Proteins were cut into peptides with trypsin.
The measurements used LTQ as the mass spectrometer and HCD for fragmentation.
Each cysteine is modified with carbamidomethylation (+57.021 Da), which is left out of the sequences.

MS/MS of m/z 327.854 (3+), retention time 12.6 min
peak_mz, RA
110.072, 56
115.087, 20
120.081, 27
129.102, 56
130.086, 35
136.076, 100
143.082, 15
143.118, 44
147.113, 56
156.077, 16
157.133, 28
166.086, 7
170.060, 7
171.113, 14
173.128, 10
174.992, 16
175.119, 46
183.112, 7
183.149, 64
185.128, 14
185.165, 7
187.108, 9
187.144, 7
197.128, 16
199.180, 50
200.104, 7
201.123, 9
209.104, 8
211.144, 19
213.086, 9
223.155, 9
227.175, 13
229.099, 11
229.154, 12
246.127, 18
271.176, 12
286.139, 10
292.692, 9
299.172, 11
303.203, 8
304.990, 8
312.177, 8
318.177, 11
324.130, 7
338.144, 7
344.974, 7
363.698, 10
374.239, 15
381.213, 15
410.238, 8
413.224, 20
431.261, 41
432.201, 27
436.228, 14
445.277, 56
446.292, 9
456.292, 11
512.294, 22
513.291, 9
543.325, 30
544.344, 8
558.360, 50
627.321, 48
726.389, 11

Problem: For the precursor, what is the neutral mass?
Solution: Subtract 1.00728 from the m/z and multiply the result by 3: 980.540 Da.

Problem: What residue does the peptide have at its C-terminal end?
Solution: Arginine, R.

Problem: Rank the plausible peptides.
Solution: LAAVDVTHR [secure, 99%]

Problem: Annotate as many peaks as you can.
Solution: 110.072 [H immonium], 157.133 [a2], 175.119 [y1], 185.128 [b2], 312.177 [y2], 363.698 [y6++], 413.224 [y3], 512.294 [y4], 627.321 [y5], 726.389 [y6]

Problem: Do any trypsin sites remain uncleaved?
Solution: None present.

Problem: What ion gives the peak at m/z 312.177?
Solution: That peak, m/z 312.177, is y2: the last 2 residues (HR), charge 1+.

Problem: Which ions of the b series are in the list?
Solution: b2.